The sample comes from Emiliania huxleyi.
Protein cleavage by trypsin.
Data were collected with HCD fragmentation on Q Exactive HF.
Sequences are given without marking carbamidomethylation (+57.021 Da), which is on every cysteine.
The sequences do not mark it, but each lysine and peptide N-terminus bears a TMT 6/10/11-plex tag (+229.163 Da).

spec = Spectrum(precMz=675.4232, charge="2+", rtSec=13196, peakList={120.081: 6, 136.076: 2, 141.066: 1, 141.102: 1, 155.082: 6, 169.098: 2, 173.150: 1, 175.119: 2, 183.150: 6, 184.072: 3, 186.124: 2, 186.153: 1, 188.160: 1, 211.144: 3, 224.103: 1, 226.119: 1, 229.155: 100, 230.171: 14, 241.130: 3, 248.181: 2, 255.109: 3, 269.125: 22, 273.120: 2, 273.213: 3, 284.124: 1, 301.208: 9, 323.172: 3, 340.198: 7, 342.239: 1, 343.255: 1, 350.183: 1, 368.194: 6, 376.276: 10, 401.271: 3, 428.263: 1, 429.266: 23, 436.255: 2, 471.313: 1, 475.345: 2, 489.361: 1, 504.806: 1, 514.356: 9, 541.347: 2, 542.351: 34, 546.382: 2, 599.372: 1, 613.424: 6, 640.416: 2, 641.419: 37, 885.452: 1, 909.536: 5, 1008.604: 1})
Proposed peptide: AQLVPGNVLPL (prob. 0.99)
Modifications: only the fixed ones | Elemental formula: C60[13C]4H109N14[15N]O16 | Calculated mass: 1348.8281 Da | Matched intensity: 77% | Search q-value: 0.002 | Measured neutral mass: 1348.832 Da
Annotated peaks: y2 229.155 | y3 342.239 | b1 301.208 | b2 429.266 | b3 542.351 | b4 641.419 | b7 909.536 | b8 1008.604 | y2-H2O 211.144 | a1 273.213 | a2 401.271 | a3 514.356 | a4 613.424 | PG internal 155.082 | PGN internal 269.125 | VPGN internal 368.194 | tag ion 230.171